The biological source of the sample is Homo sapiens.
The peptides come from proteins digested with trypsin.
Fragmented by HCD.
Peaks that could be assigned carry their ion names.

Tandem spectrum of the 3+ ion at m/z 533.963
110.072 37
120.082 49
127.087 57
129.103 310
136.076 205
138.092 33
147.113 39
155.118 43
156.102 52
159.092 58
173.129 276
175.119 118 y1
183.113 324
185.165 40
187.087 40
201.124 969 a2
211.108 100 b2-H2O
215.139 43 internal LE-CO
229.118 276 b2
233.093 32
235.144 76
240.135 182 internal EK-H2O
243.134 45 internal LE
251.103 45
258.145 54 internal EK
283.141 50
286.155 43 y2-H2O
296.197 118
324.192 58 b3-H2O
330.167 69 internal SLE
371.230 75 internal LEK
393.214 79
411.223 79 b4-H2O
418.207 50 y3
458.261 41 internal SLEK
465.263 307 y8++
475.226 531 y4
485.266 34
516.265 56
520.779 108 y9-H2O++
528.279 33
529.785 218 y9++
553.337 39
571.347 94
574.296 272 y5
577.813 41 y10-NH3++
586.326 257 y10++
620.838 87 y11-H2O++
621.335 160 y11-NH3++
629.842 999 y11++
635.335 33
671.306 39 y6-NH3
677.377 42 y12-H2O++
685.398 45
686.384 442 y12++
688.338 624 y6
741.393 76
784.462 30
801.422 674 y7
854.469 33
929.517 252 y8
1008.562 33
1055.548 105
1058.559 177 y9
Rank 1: EVISLEKLNVGNER (confident)
Modifications: none; Share of listed intensity explained: 74%; Protein match: Gigaxonin (GAN, Q9H2C0)